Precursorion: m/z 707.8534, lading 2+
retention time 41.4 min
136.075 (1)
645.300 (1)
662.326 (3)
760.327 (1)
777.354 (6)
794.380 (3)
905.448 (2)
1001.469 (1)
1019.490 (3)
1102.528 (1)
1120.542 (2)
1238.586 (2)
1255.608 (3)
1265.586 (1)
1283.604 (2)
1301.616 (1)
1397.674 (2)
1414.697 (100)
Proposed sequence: RIYNDDKNTYI
Match probability: 0.99
Molecular formula: C62H95N17O21 | Theoretical neutral mass: 1413.6888 Da | Matched intensity: 93% | Cleavages seen: 6 of 10 | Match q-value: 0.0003 | Organism: Homo sapiens
Assigned peaks: 136.075 (immonium Y), 645.300 (b5-NH3), 662.326 (b5), 760.327 (b6-NH3), 777.354 (b6), 905.448 (b7), 1019.490 (b8), 1102.528 (b9-H2O), 1120.542 (b9), 1255.608 (a10), 1265.586 (b10-H2O), 1283.604 (b10), 1414.697 (prec)

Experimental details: The sample material stems from Homo sapiens. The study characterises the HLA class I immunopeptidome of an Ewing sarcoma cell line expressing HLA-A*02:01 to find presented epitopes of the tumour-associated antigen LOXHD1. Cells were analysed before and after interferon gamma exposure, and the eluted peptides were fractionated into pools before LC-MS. Sample details: run type: fraction series; strain: SK-N-MC expressing HLA-A*02:01; material: cells; health: Ewing sarcoma; treatment: untreated; extract: HLA class I peptides (bb7.2 immunoprecipitation); fraction: 6. Protease digestion: not performed. Data acquired on Orbitrap Fusion.